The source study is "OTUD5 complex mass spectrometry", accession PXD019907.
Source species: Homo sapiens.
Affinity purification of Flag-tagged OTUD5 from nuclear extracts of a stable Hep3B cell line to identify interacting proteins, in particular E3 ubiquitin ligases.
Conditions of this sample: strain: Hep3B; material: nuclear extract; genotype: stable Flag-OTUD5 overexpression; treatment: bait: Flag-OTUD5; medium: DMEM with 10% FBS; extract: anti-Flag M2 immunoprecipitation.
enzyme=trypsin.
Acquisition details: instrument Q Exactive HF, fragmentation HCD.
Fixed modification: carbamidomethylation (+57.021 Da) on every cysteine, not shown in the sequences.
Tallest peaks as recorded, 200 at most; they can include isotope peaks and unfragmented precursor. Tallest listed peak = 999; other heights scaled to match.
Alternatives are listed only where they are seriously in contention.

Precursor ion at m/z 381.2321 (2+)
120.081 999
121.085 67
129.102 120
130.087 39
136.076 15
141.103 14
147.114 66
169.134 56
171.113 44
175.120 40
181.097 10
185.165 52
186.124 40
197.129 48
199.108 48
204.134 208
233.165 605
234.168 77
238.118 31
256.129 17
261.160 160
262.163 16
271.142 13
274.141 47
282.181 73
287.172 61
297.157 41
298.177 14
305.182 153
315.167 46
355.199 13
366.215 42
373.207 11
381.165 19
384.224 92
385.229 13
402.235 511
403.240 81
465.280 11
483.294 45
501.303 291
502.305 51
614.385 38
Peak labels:
mz,ion
147.114,y1 +K
204.134,y2 +G
305.182,y3 +T
402.235,y4 +P
501.303,y5 +V
614.385,y6 +I
261.160,b2 +FI
129.102,y1-H2O
130.087,y1-NH3
186.124,y2-H2O
287.172,y3-H2O
384.224,y4-H2O
483.294,y5-H2O
233.165,a2
169.134,int VP-CO
171.113,int PT-CO
181.097,int PT-H2O
197.129,int VP
199.108,int PT
238.118,int PTG-H2O
256.129,int PTG
298.177,int VPT
355.199,int VPTG
120.081,imm(F)
121.085,imm(F) isotope
234.168,a2 isotope
262.163,b2 isotope
385.229,y4-H2O isotope
403.240,y4 isotope
502.305,y5 isotope
Suggested sequence: FIVPTGK
Certainty: almost certain
PTMs: none; Chemical formula: C37H60N8O9; Precursor mass error: +1.7 ppm; Explained intensity: 90%; Bonds covered: 6 of 6; Organism: Homo sapiens; Observed mass: 760.450 Da; Specificity: one end was not made by the enzyme